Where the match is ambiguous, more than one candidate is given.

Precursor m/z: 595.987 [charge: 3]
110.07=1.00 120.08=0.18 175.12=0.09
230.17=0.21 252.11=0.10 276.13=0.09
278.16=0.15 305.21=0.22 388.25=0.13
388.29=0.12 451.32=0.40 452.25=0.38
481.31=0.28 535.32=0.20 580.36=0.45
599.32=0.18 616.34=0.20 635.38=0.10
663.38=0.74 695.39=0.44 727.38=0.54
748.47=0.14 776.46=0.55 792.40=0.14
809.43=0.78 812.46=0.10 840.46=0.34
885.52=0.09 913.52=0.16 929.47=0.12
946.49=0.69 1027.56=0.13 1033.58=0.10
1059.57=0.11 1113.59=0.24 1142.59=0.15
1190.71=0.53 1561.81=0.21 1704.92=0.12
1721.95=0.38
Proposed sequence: (tmtpro)-M(ox)FQLHNDEK(tmtpro)
Match confidence: high, 99%
Alternative assignments: none in contention
Chemical formula: C66[13C]14H126N16[15N]4O23S | Calculated monoisotopic mass: 1784.9377 Da | Share of listed intensity explained: 73% | Bond coverage: 8 of 8 | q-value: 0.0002 | Protein match: Acyl-coenzyme A thioesterase 9, mitochondrial (Acot9, Q9R0X4) | Residues: 184-192 | Neutral mass: 1784.939 Da | Residues the ladder does not order: none
Labelled peaks:
mz,ion
451.32,y1 +K(tmtpro)
580.36,y2 +E
695.39,y3 +D
809.43,y4 +N
946.49,y5 +H
1059.57,y6 +L
452.25,b1 +(tmtpro)-M(ox)
599.32,b2 +F
727.38,b3 +Q
840.46,b4 +L
792.40,y4-NH3
929.47,y5-NH3
535.32,b2-CH4SO
663.38,b3-CH4SO
776.46,b4-CH4SO
913.52,b5-CH4SO
1027.56,b6-CH4SO
1142.59,b7-CH4SO
812.46,a4
252.11,HN internal
276.13,FQ internal
110.07,Imm-H
120.08,Imm-F
305.21,whole tag

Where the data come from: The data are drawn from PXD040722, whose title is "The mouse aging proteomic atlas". Sample source (organism): Mus musculus. Recorded for this sample: strain: C57BL/6J; genotype: wild type; mixed in run: ages 6, 15, 24 and 30 months. Proteolysis was carried out with trypsin. Which instrument? Orbitrap Fusion Lumos.